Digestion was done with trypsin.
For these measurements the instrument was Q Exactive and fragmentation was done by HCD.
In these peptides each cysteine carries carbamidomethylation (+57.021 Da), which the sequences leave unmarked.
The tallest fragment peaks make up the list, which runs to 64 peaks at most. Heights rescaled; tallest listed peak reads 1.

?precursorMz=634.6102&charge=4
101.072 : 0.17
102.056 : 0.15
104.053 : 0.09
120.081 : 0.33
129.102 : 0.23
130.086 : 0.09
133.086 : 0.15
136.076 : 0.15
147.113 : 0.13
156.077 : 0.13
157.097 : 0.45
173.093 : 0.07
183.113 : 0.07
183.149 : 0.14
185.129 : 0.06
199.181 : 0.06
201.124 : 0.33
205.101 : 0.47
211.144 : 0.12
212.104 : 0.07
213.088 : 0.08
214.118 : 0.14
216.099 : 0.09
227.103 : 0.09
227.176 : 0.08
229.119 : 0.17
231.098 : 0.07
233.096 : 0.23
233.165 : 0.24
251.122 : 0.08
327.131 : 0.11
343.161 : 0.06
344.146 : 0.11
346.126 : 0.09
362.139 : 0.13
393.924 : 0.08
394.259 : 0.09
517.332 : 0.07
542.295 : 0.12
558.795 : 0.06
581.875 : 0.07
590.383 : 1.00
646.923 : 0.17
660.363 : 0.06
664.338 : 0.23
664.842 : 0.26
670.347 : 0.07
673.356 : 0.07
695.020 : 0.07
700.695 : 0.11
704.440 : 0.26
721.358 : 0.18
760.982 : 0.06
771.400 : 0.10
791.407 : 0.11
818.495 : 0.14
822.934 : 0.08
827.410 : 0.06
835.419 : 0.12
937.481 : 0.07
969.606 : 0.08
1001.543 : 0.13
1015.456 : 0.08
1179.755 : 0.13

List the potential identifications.
VNSQLQTEDIDIPLTQIRPVKK, probability 0.99

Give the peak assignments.
101.07 Imm-Q; 102.06 Imm-E; 129.10 y1-H2O; 130.09 y1-NH3; 147.11 y1; 214.12 b2; 344.15 internal DID; 346.13 internal TED; 393.92 y10+++; 394.26 y10+++ isotope; 542.30 b5; 581.88 y10-NH3++; 590.38 y10++; 646.92 y11++; 670.35 b6; 704.44 y12++; 760.98 y13++; 771.40 b7; 818.50 y14++; 1015.46 b9; 1179.76 y10

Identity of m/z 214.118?
m/z 214.118 represents b2, namely the first 2 residues (VN), charge 1+.

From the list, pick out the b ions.
b2, b5, b6, b7 and b9.

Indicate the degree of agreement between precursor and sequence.
Calculated m/z: 634.6090; error: +1.9 ppm.

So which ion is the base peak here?
m/z 590.383 is labelled y10++, which refers to the last 10 residues (PLTQIRPVKK), charge 2+.